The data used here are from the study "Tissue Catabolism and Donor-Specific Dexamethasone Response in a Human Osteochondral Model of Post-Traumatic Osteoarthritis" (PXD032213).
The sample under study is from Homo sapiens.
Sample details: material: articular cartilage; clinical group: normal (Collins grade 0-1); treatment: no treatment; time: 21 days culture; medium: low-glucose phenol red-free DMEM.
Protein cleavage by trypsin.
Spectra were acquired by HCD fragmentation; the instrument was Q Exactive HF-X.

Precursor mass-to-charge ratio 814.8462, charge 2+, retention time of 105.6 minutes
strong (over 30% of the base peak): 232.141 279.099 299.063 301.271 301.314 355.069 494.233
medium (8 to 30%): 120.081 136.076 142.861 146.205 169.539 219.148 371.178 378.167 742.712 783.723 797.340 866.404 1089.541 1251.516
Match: YDVFC(cam)FTSN(deam)FN(deam)GR [medium, 70%]; or another sequence or form [very low, 30%]
Precursor neutral mass: 1627.678 Da
Peaks accounted for:
| m/z | ion |
|---|---|
| 120.081 | imm. F |
| 136.076 | imm. Y |
| 232.141 | y2 |
| 279.099 | b2 |
| 378.167 | b3 |
| 494.233 | y4 |
| 797.340 | y7 |
| 1251.516 | y10 |